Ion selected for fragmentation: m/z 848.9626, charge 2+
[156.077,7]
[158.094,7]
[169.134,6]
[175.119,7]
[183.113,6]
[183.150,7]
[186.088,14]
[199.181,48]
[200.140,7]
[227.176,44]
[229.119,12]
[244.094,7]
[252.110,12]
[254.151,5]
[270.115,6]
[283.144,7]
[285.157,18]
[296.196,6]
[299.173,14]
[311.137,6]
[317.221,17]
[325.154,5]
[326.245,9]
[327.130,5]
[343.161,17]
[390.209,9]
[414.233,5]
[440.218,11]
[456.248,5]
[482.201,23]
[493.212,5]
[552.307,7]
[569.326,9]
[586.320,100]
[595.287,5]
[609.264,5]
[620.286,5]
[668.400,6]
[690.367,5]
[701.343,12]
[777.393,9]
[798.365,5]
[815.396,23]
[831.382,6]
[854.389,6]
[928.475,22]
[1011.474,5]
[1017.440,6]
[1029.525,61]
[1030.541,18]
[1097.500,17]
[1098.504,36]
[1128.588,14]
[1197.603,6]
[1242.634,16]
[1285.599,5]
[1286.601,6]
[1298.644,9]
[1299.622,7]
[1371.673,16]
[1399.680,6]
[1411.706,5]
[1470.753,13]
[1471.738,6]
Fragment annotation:
317.22 → y3+ +GLK
586.32 → y6+ +PGD
701.34 → y7+ +D
815.40 → y8+ +N
928.48 → y9+ +L
1029.53 → y10+ +T
1128.59 → y11+ +V
1242.63 → y12+ +N
1371.67 → y13+ +E
1470.75 → y14+ +V
227.18 → b2+ +LI
326.25 → b3+ +V
569.33 → b5+ +EN
668.40 → b6+ +V
414.23 → y4-H2O+
798.37 → y8-NH3+
552.31 → b5-NH3+
199.18 → a2+
229.12 → internal-VE
244.09 → internal-EN
325.15 → internal-VEN-H2O
327.13 → internal-NDP
343.16 → internal-VEN
440.22 → internal-LNDP
456.25 → internal-IVEN
Candidate sequences:
#1 LIVENVTLNDPGDGLK 0.99
Mods: none
Monoisotopic mass: 1695.9043 Da
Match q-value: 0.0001
Precursor neutral mass: 1695.911 Da
Order not shown by the fragments: P11-D13, G14-K16

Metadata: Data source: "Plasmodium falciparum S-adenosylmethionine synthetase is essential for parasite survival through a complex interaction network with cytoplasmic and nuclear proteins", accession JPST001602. The sample: organism: Plasmodium falciparum; strain: NF54; extract: streptavidin pull-down of biotinylated proteins; method: nanoLC-MS/MS Orbitrap Exploris 480 DDA positive mode. The proteins were cleaved with trypsin. Fragmentation = HCD.